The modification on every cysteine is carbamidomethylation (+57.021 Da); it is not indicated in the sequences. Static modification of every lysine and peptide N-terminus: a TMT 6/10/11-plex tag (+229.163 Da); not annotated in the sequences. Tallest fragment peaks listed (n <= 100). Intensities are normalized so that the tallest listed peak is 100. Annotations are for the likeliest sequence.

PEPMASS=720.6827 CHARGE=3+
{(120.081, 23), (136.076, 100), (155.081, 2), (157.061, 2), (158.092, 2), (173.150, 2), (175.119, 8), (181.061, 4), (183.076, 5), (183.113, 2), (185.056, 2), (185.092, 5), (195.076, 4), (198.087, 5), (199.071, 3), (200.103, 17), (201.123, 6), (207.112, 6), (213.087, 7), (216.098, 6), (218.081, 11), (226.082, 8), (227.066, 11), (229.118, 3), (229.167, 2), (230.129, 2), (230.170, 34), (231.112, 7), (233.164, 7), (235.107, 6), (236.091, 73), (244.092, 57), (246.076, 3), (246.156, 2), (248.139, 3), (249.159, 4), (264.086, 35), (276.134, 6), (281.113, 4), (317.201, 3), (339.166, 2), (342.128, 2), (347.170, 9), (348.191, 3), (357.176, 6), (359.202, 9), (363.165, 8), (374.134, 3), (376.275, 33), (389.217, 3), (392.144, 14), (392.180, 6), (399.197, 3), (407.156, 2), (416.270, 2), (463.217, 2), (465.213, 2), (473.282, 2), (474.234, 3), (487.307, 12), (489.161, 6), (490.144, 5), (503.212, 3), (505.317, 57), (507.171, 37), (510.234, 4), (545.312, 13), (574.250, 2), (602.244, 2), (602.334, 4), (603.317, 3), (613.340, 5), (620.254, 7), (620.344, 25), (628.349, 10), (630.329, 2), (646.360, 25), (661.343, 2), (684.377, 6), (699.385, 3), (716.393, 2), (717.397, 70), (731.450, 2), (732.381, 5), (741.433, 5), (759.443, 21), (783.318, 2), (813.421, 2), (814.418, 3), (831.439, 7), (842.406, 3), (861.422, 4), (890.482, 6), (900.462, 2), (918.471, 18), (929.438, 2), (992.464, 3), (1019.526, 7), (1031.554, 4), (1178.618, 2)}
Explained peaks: y1 +R at 175.119, y2 +A at 246.156, y4 +NI at 473.282, y6 +GM at 661.343, y7 +A at 732.381, y8 +E at 861.422, y9 +M at 992.464, b1 +S at 317.201, b2 +V at 416.270, b3 +E at 545.312, b4 +T at 646.360, b5 +L at 759.443, b6 +M at 890.482, b7 +E at 1019.526, y1-NH3 at 158.092, b4-H2O at 628.349, b5-H2O at 741.433, a5 at 731.450, tag ion at 230.170
Interpretation: SVETLMEM[Oxidation]MEAGMNIAR as its M+2 isotope
Confidence in the match: 75%
Other contenders: SVETLMEMM[Oxidation]EAGMNIAR as its M+2 isotope (confidence 15%)
Protein match: Pyruvate kinase (A0A289YCF0); Location: 48-64; Measured neutral mass: 2159.026 Da (M+2 peak)

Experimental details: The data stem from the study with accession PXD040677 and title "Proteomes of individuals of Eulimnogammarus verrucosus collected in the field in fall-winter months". Sample: Eulimnogammarus verrucosus. Sample conditions: material: whole body; setting: lake littoral, field collected. Proteins were subjected to digestion with trypsin. The experiment used Q Exactive HF as its mass spectrometer. Peaks come from MaxQuant's processed lists, in which most multiply charged fragments are given as 1+.